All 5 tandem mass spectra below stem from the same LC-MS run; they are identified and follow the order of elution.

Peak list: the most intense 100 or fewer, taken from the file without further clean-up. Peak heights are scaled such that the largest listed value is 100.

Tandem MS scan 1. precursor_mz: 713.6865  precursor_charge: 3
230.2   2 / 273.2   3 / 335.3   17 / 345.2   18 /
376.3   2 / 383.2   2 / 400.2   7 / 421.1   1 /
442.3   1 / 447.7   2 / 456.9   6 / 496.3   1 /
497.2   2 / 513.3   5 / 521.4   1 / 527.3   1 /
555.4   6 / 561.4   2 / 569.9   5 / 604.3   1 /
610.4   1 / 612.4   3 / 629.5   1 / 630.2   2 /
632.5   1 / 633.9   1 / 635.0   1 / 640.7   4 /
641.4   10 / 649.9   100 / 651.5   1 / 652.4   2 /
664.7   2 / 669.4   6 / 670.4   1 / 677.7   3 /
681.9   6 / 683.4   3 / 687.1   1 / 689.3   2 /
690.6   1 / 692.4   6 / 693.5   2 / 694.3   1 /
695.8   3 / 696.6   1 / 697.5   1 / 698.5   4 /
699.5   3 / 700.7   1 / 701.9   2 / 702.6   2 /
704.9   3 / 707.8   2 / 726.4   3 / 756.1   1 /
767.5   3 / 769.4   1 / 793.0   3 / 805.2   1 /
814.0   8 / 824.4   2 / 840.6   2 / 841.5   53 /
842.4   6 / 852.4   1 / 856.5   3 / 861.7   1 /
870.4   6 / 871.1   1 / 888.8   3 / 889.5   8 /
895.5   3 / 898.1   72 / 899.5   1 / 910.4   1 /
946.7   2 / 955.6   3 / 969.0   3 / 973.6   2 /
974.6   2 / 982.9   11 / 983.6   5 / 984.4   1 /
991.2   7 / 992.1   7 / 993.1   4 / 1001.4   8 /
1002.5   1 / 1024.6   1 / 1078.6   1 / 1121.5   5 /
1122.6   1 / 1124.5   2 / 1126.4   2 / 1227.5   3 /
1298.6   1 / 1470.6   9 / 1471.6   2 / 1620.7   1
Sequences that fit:
1) (+229.16)-DPLGNDC(+57.02)PEQDRLPQR	0.99
Theoretical neutral mass: 2138.0378 Da
Share of listed intensity explained: 70%
Order not shown by the fragments: P2-L3, P8-E9, Q10-D11, P14-Q15
Annotation:
m/z 335.3: y5²⁺
m/z 345.2: b1
m/z 383.2: y3-NH3
m/z 400.2: y3
m/z 456.9: y7²⁺
m/z 513.3: y4
m/z 555.4: b3
m/z 569.9: y9²⁺
m/z 612.4: b4
m/z 649.9: y10²⁺
m/z 669.4: y5
m/z 670.4: y5 13C
m/z 726.4: b5
m/z 767.5: y6-NH3
m/z 793.0: y13²⁺
m/z 814.0: b12²⁺
m/z 840.6: y14-H2O²⁺
m/z 841.5: b6
m/z 842.4: b6 13C
m/z 870.4: b13²⁺
m/z 895.5: y7-NH3
m/z 898.1: y15²⁺
m/z 982.9: b15²⁺
m/z 1001.4: b7
m/z 1002.5: b7 13C
m/z 1121.5: y9-NH3
m/z 1122.6: y9-NH3 13C
m/z 1227.5: b9
m/z 1298.6: y10
m/z 1470.6: b11
m/z 1471.6: b11 13C

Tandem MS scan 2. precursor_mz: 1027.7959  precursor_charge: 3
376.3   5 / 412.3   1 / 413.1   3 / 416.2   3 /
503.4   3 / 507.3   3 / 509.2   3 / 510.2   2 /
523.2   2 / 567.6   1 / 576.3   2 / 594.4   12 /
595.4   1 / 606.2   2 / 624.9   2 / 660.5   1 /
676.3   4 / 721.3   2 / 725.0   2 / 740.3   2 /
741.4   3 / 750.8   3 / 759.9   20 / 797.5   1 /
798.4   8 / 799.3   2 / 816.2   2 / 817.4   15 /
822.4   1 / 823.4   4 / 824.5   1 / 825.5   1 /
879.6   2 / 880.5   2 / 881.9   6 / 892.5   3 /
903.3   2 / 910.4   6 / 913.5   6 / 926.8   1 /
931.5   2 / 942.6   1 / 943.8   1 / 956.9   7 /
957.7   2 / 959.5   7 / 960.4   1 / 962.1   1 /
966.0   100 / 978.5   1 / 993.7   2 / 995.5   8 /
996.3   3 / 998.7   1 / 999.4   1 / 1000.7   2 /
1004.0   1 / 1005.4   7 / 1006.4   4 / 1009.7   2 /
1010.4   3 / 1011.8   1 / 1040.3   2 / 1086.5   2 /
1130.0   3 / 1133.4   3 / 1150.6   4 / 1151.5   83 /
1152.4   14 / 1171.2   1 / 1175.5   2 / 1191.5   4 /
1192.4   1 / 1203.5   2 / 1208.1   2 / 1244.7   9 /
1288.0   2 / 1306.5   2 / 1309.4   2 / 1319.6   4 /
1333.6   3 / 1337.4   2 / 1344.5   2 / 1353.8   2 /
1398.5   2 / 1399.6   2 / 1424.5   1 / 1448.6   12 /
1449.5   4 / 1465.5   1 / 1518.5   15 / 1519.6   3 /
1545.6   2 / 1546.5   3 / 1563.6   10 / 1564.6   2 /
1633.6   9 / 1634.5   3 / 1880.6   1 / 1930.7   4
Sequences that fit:
1) (+229.16)-GEPYM(+15.99)SIQPAEDPDDYDDGFSMK(+229.16)	0.99
Theoretical neutral mass: 3080.3673 Da
Share of listed intensity explained: 80%
Order not shown by the fragments: G1-E2, P3-Y4, I7-Q8, P9-A10, P13-D14, Y16-D17
Annotation:
m/z 376.3: y1
m/z 416.2: b2
m/z 507.3: y2
m/z 594.4: y3
m/z 595.4: y3 13C
m/z 676.3: b4
m/z 725.0: b11²⁺
m/z 741.4: y4
m/z 750.8: y11-H2O²⁺
m/z 759.9: y11²⁺
m/z 798.4: y5
m/z 799.3: y5 13C
m/z 817.4: y12²⁺
m/z 823.4: b5
m/z 824.5: b5 13C
m/z 881.9: y13²⁺
m/z 892.5: b6-H2O
m/z 910.4: b6
m/z 913.5: y6
m/z 956.9: y15-H2O²⁺
m/z 966.0: y15²⁺
m/z 995.5: a7
m/z 1005.4: b7-H2O
m/z 1006.4: b7-H2O 13C
m/z 1010.4: y7-H2O
m/z 1130.0: y18²⁺
m/z 1151.5: b8
m/z 1152.4: b8 13C
m/z 1191.5: y8
m/z 1192.4: y8 13C
m/z 1244.7: b20²⁺
m/z 1288.0: b21²⁺
m/z 1306.5: y9
m/z 1319.6: b10
m/z 1333.6: y21²⁺
m/z 1448.6: b11
m/z 1449.5: b11 13C
m/z 1518.5: y11
m/z 1519.6: y11 13C
m/z 1563.6: b12
m/z 1564.6: b12 13C
m/z 1633.6: y12
m/z 1634.5: y12 13C
m/z 1930.7: y15

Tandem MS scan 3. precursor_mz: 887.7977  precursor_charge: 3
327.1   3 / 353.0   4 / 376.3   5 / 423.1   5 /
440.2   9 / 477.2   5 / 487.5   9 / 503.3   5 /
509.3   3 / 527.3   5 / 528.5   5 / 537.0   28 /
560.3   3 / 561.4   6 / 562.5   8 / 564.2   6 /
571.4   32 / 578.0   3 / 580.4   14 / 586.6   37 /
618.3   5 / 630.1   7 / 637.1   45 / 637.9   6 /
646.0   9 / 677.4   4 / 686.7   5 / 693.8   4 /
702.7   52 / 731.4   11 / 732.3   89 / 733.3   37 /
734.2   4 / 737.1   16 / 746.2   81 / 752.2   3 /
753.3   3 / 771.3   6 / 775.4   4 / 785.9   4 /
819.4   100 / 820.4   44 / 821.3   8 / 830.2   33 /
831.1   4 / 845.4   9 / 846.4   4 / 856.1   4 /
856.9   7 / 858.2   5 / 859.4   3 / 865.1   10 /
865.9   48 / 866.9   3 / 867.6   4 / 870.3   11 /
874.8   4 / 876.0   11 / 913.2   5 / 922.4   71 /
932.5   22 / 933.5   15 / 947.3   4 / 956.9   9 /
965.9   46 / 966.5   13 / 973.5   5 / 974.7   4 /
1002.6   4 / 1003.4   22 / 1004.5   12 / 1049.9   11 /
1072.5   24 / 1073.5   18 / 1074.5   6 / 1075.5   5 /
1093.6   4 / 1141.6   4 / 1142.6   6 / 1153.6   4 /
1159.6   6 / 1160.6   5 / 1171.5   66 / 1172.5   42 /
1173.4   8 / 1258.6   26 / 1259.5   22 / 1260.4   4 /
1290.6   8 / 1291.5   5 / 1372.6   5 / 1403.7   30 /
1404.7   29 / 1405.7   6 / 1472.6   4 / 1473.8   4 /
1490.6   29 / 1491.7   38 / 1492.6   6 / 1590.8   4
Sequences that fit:
1) (+229.16)-SSVDLNQVSMLSPAALSPASSSQR	0.99
Theoretical neutral mass: 2660.3642 Da
Share of listed intensity explained: 71%
Order not shown by the fragments: S1-V3, P13-A14, P18-A19, S21-R24
Annotation:
m/z 376.3: a2
m/z 477.2: y4
m/z 503.3: b3
m/z 537.0: b8²⁺
m/z 564.2: y5
m/z 580.4: b9²⁺
m/z 586.6: y12²⁺
m/z 618.3: b4
m/z 646.0: b10²⁺
m/z 731.4: b5
m/z 732.3: y7
m/z 733.3: y7 13C
m/z 737.1: b12-H2O²⁺
m/z 746.2: b12²⁺
m/z 819.4: y8
m/z 820.4: y8 13C
m/z 830.2: b14²⁺
m/z 845.4: b6
m/z 846.4: b6 13C
m/z 865.9: b15²⁺
m/z 922.4: b16²⁺
m/z 932.5: y9
m/z 933.5: y9 13C
m/z 965.9: y19²⁺ or b17²⁺
m/z 973.5: b7
m/z 1003.4: y10
m/z 1004.5: y10 13C
m/z 1049.9: b19²⁺
m/z 1072.5: b8
m/z 1073.5: b8 13C
m/z 1141.6: b9-H2O
m/z 1142.6: b9-NH3
m/z 1153.6: y12-H2O
m/z 1159.6: b9
m/z 1160.6: b9 13C
m/z 1171.5: y12
m/z 1172.5: y12 13C
m/z 1258.6: y13
m/z 1259.5: y13 13C
m/z 1290.6: b10
m/z 1291.5: b10 13C
m/z 1403.7: b11
m/z 1404.7: b11 13C
m/z 1490.6: b12

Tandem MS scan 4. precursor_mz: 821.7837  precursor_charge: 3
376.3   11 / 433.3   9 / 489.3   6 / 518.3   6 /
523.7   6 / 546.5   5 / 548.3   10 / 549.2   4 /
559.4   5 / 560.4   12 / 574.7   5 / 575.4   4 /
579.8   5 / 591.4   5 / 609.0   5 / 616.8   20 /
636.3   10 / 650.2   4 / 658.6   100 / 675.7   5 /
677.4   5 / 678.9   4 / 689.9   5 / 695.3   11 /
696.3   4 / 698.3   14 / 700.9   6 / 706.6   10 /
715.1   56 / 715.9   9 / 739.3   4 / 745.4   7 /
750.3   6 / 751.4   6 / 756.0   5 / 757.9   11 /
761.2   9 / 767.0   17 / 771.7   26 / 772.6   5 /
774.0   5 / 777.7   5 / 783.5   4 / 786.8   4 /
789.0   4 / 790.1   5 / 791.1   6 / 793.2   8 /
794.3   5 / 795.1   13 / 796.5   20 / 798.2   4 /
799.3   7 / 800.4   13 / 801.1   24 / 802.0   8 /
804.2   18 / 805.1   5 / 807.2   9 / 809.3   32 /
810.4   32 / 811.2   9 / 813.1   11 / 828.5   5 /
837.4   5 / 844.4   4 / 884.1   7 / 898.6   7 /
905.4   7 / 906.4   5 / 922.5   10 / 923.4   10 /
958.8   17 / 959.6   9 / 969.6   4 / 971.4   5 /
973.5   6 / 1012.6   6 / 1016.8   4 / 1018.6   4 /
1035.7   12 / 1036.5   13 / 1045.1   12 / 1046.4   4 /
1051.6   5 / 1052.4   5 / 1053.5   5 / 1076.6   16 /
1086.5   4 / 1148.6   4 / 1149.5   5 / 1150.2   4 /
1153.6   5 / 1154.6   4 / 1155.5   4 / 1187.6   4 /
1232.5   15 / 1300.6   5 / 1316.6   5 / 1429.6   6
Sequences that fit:
1) (+229.16)-MVVTGDNVGNVILLNM(+15.99)DGK(+229.16)	0.90
Theoretical neutral mass: 2462.3279 Da
Share of listed intensity explained: 32%
Order not shown by the fragments: M1-V3, T4-V11
Annotation:
m/z 376.3: y1
m/z 433.3: y2
m/z 548.3: y3
m/z 549.2: y3 13C
m/z 559.4: b3
m/z 658.6: b11²⁺
m/z 695.3: y4
m/z 696.3: y4 13C
m/z 715.1: b12²⁺
m/z 771.7: b13²⁺
m/z 809.3: y5
m/z 922.5: y6
m/z 958.8: b16²⁺
m/z 1035.7: y7 or b18-H2O²⁺
m/z 1148.6: y8

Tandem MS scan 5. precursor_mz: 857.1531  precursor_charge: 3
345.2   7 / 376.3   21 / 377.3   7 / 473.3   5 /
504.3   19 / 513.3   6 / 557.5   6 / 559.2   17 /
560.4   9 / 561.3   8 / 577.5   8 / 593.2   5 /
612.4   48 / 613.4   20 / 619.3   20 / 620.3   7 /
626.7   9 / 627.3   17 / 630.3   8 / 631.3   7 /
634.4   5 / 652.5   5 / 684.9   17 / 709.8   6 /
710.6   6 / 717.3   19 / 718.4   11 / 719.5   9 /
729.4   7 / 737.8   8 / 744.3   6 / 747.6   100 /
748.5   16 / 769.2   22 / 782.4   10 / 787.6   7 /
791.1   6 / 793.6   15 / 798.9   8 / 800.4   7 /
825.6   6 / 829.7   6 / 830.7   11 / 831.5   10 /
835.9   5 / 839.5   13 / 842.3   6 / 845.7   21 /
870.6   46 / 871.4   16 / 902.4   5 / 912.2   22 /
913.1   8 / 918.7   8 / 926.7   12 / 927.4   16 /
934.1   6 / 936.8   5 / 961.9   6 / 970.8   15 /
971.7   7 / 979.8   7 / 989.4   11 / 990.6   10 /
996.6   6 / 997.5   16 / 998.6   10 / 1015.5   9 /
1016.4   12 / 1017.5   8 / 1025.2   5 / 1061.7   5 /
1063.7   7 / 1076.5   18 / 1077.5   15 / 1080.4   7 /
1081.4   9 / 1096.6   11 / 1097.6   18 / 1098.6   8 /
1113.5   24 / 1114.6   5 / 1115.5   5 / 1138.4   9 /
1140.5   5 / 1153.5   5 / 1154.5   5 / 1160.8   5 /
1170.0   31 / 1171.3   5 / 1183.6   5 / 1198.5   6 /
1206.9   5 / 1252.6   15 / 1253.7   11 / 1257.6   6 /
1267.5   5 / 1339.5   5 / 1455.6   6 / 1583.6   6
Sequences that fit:
1) (+229.16)-LGLVPC(+57.02)GAVGVQLSEIQDQK(+229.16)	0.99
Theoretical neutral mass: 2568.4351 Da
Share of listed intensity explained: 39%
Order not shown by the fragments: L1-L3, P5-A8, Q12-L13, E15-I16
Annotation:
m/z 376.3: y1
m/z 377.3: y1 13C
m/z 504.3: y2
m/z 513.3: b3
m/z 577.5: b10²⁺
m/z 612.4: b4
m/z 613.4: b4 13C
m/z 619.3: y3
m/z 620.3: y3 13C
m/z 627.3: b11²⁺
m/z 729.4: y4-H2O
m/z 737.8: y11²⁺
m/z 747.6: b13²⁺
m/z 791.1: b14²⁺
m/z 912.2: b16²⁺
m/z 989.4: y6
m/z 997.5: b8
m/z 998.6: b8 13C
m/z 1076.5: y7
m/z 1077.5: y7 13C
m/z 1096.6: b9
m/z 1097.6: b19²⁺
m/z 1153.5: b10
m/z 1252.6: b11
m/z 1253.7: b11 13C

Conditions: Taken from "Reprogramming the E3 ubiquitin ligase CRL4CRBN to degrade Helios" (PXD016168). The sample analysed here came from Homo sapiens. Sample conditions: run type: fraction series; strain: Jurkat; material: cells; health: T-cell acute lymphoblastic leukemia cell line; time: 4 hours; tmt channels: vehicle (DMSO) x3, ALV1 1 µM, ALV2 1 µM; fraction: 4. Peptides were generated by digestion with trypsin. Fragmentation by CID; spectra measured on Orbitrap Fusion Lumos. Fragment masses are of low resolution, good to about 0.5 m/z.